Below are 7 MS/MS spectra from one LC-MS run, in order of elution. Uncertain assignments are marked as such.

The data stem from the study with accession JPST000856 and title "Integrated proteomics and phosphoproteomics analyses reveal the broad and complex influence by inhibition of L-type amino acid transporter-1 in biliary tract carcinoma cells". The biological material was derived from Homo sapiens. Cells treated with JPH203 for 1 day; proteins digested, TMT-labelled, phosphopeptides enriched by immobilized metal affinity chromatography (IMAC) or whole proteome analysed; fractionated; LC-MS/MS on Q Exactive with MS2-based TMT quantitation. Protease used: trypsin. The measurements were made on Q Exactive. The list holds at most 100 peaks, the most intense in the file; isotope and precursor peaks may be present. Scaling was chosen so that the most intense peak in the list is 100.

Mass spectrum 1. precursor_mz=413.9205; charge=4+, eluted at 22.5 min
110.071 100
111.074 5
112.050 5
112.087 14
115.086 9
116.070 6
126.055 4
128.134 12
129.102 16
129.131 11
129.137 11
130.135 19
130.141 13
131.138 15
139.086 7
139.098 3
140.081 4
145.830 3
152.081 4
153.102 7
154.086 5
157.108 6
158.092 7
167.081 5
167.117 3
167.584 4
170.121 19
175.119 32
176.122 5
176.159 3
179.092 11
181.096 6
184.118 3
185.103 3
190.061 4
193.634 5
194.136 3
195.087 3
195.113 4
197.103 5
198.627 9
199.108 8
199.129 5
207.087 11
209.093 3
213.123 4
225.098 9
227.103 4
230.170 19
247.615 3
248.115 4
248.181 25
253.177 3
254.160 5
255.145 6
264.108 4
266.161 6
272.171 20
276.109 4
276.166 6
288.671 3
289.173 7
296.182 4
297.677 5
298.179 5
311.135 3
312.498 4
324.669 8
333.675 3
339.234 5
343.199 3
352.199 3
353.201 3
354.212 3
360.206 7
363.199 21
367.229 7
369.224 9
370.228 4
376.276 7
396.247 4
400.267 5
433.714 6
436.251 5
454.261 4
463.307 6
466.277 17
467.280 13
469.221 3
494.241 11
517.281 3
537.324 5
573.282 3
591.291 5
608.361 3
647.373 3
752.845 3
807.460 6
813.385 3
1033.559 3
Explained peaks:
110.071  immonium H
111.074  immonium H M+1
112.087  immonium R-NH3
128.134  reporter
129.131  reporter
129.137  reporter
130.135  reporter
130.141  reporter
131.138  reporter
157.108  y1-H2O
158.092  y1-NH3
175.119  y1
176.122  y1 M+1
184.118  b1++
230.170  cleaved tag
276.166  y2
339.234  a1
363.199  y3
367.229  b1
436.251  b2-H2O
454.261  b2
494.241  y4
573.282  y5-H2O
591.291  y5
Potential peptides: {"(tmt)-HSHS(ph)HS(ph)PMSTR": 0.90}

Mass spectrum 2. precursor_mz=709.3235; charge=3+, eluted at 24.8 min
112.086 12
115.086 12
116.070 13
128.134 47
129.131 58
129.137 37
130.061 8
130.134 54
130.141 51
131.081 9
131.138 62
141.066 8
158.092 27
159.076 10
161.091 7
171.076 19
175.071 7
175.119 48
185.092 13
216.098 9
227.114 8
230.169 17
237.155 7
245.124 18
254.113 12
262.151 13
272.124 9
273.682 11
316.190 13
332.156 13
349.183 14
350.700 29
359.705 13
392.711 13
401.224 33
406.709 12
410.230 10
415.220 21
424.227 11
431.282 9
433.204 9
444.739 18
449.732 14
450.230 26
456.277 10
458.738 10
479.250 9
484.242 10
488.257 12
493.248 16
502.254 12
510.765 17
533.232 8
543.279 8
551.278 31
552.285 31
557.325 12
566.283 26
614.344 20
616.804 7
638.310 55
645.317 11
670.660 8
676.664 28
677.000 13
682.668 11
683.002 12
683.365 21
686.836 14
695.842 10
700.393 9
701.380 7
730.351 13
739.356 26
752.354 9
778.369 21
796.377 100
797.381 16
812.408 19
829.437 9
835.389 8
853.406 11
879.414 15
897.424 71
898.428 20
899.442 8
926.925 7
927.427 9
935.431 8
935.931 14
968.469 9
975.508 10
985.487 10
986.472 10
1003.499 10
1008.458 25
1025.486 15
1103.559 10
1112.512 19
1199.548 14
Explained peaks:
112.086  immonium R-NH3
128.134  reporter
129.131  reporter
129.137  reporter
130.134  reporter
130.141  reporter
131.081  internal TG-CO
131.138  reporter
141.066  internal TG-H2O
158.092  y1-NH3
159.076  internal TG
175.071  internal SS
175.119  y1
216.098  internal SQ
230.169  cleaved tag
237.155  b2++
245.124  y2-NH3
262.151  y2
316.190  b4++
332.156  y3-NH3
349.183  y3
350.700  b5-H3PO4++
415.220  b6-H3PO4++
433.204  y4-NH3
450.230  y4
456.277  b2-NH3
458.738  b7-H3PO4++
502.254  b8-H3PO4++
551.278  y5
557.325  b3-NH3
566.283  b9-H3PO4++
614.344  b4-NH3
616.804  b10-H3PO4++
638.310  y6
645.317  b11-H3PO4++
676.664  p-H3PO4+++
677.000  p-H3PO4+++ M+1
695.842  b12-H3PO4++
700.393  b5-H3PO4
739.356  y7
778.369  y8-H2O
796.377  y8
797.381  y8 M+1
829.437  b6-H3PO4
879.414  y9-H2O
897.424  y9
898.428  y9 M+1
1003.499  b8-H3PO4
1008.458  y10-NH3
1025.486  y10
1112.512  y11
1199.548  y12
Potential peptides: {"(tmt)-SRTGS(ph)ESSQTGTSTTSSR": 0.90, "(tmt)-SRTGSES(ph)SQTGTSTTSSR": 0.10}
Too few site-determining ions to place the modification firmly.

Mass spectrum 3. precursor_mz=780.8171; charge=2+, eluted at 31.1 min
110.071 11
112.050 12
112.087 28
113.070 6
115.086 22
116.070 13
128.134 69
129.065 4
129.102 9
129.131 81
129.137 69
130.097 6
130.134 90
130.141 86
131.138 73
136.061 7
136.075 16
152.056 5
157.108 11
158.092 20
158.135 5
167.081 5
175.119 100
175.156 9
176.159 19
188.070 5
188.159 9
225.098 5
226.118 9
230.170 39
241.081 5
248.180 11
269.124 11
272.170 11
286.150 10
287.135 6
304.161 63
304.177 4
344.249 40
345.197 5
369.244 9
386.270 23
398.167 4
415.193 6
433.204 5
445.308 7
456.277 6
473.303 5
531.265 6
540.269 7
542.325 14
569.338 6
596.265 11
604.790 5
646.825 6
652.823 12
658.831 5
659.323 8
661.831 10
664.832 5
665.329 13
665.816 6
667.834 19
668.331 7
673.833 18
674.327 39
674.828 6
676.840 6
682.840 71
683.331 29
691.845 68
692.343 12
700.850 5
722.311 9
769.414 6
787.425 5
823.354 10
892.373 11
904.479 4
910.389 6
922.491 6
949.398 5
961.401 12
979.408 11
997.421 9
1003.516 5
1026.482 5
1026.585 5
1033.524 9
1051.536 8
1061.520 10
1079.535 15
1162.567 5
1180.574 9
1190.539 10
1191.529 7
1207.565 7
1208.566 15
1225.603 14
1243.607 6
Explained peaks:
112.087  immonium R-NH3
128.134  reporter
129.131  reporter
129.137  reporter
130.134  reporter
130.141  reporter
131.138  reporter
136.075  immonium Y
157.108  y1-H2O
158.092  y1-NH3
175.119  y1
230.170  cleaved tag
286.150  y2-H2O
287.135  y2-NH3
304.161  y2
386.270  b1
415.193  y3-H2O
433.204  y3
445.308  a2
456.277  b2-NH3
473.303  b2
542.325  b3-H3PO4
596.265  y4
722.311  y6-H3PO4
823.354  y7-H3PO4
Potential peptides: {"(tmt)-RSS(ph)TGS(ph)YEER": 0.70, "(tmt)-RS(ph)STGS(ph)YEER": 0.15, "(tmt)-RSS(ph)T(ph)GSYEER": 0.05}
Too few site-determining ions to place the modification firmly.

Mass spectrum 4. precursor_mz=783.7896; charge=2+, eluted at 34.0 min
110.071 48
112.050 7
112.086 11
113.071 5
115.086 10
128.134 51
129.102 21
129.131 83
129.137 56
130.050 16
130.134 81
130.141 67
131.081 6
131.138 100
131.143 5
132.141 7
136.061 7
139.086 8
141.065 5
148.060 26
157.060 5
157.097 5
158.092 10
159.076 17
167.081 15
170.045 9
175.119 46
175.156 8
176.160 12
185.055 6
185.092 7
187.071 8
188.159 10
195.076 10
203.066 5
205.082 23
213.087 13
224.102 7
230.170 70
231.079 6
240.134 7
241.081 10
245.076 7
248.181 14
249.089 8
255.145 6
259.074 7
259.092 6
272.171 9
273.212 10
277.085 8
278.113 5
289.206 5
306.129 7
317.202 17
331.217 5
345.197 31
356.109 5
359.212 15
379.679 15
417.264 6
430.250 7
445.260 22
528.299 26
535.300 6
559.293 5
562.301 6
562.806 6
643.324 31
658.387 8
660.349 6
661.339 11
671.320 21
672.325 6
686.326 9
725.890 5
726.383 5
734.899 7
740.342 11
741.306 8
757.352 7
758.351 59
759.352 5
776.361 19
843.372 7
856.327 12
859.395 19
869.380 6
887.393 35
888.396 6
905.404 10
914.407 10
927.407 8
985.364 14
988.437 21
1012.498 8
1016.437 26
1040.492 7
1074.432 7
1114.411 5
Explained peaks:
128.134  reporter
129.131  reporter
129.137  reporter
130.050  y1-H2O
130.134  reporter
130.141  reporter
131.138  reporter
131.143  reporter
132.141  reporter M+1
148.060  y1
187.071  y2-H2O
205.082  y2
230.170  cleaved tag
289.206  a1
306.129  y3
317.202  b1
417.264  a2
445.260  b2
528.299  b3-H3PO4
643.324  b4-H3PO4
741.306  b4
758.351  b5-H3PO4
759.352  b5-H3PO4 M+1
856.327  b5
887.393  b6-H3PO4
888.396  b6-H3PO4 M+1
985.364  b6
1016.437  b7-H3PO4
1114.411  b7
Potential peptides: {"(tmt)-SQT(ph)DDEEM(ox)TGE": 0.99}

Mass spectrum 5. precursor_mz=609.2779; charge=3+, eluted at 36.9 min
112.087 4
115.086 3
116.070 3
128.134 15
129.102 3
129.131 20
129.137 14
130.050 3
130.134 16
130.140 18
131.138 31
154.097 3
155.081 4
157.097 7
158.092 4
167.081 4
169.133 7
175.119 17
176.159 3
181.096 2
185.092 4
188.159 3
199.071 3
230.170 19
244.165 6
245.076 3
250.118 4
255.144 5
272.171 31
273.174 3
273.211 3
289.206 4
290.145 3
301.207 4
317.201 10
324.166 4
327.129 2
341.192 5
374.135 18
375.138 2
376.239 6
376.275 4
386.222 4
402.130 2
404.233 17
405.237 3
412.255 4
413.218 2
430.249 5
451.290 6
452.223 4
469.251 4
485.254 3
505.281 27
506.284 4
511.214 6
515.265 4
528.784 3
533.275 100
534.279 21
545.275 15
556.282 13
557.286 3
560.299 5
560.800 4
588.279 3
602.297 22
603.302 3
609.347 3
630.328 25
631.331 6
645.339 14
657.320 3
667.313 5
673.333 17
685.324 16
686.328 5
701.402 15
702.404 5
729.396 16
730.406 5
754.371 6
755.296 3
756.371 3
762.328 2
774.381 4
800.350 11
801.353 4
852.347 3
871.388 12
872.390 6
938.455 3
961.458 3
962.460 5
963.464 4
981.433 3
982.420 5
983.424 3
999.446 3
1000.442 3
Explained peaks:
112.087  immonium R-NH3
128.134  reporter
129.131  reporter
129.137  reporter
130.134  reporter
130.140  reporter
131.138  reporter
158.092  y1-NH3
175.119  y1
230.170  cleaved tag
245.076  internal DE
255.144  y2-NH3
272.171  y2
273.174  y2 M+1
289.206  a1
317.201  b1
341.192  y3-H3PO4
376.239  a2
386.222  b2-H2O
404.233  b2
405.237  b2 M+1
469.251  y4-H3PO4
505.281  a3
506.284  a3 M+1
515.265  b3-H2O
533.275  b3
534.279  b3 M+1
556.282  y5-H3PO4
557.286  y5-H3PO4 M+1
630.328  b4
631.331  b4 M+1
685.324  y6-H3PO4
686.328  y6-H3PO4 M+1
701.402  a5
702.404  a5 M+1
729.396  b5
800.350  y7-H3PO4
801.353  y7-H3PO4 M+1
871.388  y8-H3PO4
872.390  y8-H3PO4 M+1
999.446  y9-H3PO4
1000.442  y9-H3PO4 M+1
Potential peptides: {"(tmt)-SSEPVQADESQS(ph)PR": 0.98}

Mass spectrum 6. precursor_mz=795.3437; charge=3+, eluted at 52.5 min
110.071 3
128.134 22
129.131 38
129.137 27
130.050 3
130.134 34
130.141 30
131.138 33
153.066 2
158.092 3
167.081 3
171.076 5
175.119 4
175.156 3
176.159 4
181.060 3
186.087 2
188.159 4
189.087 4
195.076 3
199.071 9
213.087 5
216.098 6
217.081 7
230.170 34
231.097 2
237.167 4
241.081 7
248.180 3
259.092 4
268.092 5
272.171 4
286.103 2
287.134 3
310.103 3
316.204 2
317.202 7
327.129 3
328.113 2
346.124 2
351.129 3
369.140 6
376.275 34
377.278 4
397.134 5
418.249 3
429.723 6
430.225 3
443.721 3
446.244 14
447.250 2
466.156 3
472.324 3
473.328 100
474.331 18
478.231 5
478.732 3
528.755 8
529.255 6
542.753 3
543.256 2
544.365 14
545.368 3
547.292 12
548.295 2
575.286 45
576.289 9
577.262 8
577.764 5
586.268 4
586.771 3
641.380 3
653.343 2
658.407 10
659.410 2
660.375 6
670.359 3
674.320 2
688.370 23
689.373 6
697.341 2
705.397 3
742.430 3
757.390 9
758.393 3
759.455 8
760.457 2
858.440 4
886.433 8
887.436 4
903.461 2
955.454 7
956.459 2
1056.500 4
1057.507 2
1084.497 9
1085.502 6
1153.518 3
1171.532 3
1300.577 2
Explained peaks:
128.134  reporter
129.131  reporter
129.137  reporter
130.134  reporter
130.141  reporter
131.138  reporter
158.092  internal NA-CO
186.087  internal NA
189.087  internal ES-CO
199.071  internal ES-H2O
213.087  internal ET-H2O
216.098  internal TN
217.081  internal ES
230.170  cleaved tag
231.097  internal ET
237.167  y2++
241.081  internal EE-H2O
259.092  internal EE
287.134  internal TNA
317.202  b1
328.113  internal ESE-H2O
346.124  internal ESE
376.275  y1
377.278  y1 M+1
418.249  a2
446.244  b2
447.250  b2 M+1
473.328  y2
474.331  y2 M+1
544.365  y3
545.368  y3 M+1
547.292  a3
548.295  a3 M+1
575.286  b3
576.289  b3 M+1
641.380  y4-NH3
658.407  y4
659.410  y4 M+1
660.375  a4
670.359  b4-H2O
688.370  b4
689.373  b4 M+1
742.430  y5-NH3
757.390  b5-H3PO4
758.393  b5-H3PO4 M+1
759.455  y5
760.457  y5 M+1
886.433  b6-H3PO4
887.436  b6-H3PO4 M+1
Potential peptides: {"(tmt)-SEEIS(ph)ESES(ph)EETNAPK(tmt)": 0.50, "(tmt)-SEEIS(ph)ES(ph)ESEETNAPK(tmt)": 0.45}
Too few site-determining ions to place the modification firmly.

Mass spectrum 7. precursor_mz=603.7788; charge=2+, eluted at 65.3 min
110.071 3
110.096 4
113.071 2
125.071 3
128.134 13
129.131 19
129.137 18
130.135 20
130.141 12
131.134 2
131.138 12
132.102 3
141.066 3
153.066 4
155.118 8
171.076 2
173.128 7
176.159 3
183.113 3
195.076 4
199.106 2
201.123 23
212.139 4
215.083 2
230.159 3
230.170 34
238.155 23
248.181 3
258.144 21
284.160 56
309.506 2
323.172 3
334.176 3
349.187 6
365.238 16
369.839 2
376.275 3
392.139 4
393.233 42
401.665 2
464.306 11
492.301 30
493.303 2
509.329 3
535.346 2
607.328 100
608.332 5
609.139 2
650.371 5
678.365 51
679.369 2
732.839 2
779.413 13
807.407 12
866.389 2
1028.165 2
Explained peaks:
128.134  reporter
129.131  reporter
129.137  reporter
130.135  reporter
130.141  reporter
131.134  reporter
131.138  reporter
132.102  y1
201.123  y2-H3PO4
230.170  cleaved tag
365.238  a1
393.233  b1
464.306  a2
492.301  b2
493.303  b2 M+1
607.328  b3
608.332  b3 M+1
650.371  a4
678.365  b4
679.369  b4 M+1
779.413  a5
807.407  b5
Potential peptides: {"(tmt)-YVDAETS(ph)L": 0.80, "(tmt)-YVDAET(ph)SL": 0.20}
Too few site-determining ions to place the modification firmly.